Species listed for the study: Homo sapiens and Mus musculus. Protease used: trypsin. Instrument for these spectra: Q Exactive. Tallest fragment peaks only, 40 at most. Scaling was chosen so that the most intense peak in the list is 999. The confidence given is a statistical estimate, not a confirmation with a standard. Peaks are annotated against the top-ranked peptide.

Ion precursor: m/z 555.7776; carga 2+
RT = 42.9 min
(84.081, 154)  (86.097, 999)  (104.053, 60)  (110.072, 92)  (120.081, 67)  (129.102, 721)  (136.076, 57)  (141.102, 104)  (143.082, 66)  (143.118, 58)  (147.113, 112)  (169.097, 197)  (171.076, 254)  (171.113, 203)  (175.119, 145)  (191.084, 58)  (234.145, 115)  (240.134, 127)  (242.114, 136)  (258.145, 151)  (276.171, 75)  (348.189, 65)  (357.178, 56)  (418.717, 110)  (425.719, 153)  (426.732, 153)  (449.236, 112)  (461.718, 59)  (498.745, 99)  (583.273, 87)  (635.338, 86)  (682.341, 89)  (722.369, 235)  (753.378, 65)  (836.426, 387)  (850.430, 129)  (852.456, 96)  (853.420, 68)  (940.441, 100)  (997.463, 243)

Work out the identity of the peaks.
- y_1 +K, 147.113
- y_3 +SN, 348.189
- y_4 +T, 449.236
- y_6 +SV, 635.338
- y_7 +S, 722.369
- y_9 +SM, 940.441
- y_10 +G, 997.463
- b_2 +IG, 171.113
- b_3 +S, 258.145
- y_1-H2O, 129.102
- y_9-H2O^2+, 461.718
- b_3-H2O, 240.134
- a_2, 143.118
- immonium K-NH3, 84.081
- immonium L/I, 86.097
- immonium M, 104.053

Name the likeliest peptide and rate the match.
{"IGSMSSVTSNK": "almost certain, 99%"}

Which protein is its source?
Protein ITPRID2 (ITPRID2, P28290, Homo sapiens), residues 268 to 278.

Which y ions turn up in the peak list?
y1, y3, y4, y6, y7, y9 and y10.

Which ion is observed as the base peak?
The ion immonium L/I accounts for m/z 86.097: the immonium ion of leucine or isoleucine.

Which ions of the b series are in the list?
b2 and b3.